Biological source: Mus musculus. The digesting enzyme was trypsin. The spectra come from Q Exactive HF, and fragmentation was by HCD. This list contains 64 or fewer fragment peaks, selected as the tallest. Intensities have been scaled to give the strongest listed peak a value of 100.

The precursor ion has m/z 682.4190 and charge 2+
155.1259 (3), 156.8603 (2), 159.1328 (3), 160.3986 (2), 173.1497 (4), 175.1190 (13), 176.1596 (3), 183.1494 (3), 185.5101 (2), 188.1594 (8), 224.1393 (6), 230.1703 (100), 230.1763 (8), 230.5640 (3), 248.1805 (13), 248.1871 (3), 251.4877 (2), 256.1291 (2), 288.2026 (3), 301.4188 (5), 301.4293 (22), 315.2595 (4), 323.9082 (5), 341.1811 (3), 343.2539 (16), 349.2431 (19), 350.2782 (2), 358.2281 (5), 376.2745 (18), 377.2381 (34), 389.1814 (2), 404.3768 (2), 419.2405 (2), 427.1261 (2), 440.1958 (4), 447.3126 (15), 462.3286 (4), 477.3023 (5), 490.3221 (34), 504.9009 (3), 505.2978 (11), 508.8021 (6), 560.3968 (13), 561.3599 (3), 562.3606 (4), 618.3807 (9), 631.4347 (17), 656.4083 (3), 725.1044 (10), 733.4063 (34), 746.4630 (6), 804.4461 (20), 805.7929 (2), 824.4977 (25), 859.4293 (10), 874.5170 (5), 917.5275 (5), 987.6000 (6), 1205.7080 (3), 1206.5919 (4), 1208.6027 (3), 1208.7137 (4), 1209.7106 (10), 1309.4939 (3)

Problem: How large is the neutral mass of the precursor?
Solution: 1362.823 Da, where the mass equals 2 times (m/z − 1.00728).

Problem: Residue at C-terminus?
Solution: K, lysine.

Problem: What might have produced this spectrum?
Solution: (tmt)-FLQDALAK(tmt)
How sure: 0.99
Next best: none in contention

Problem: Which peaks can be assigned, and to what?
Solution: 376.2745 is y1, 447.3126 is y2, 560.3968 is y3, 631.4347 is y4, 746.4630 is y5, 874.5170 is y6, 987.6000 is y7, 377.2381 is b1, 490.3221 is b2, 618.3807 is b3, 733.4063 is b4, 804.4461 is b5, 917.5275 is b6, 349.2431 is a1, 462.3286 is a2, 230.1703 is tag ion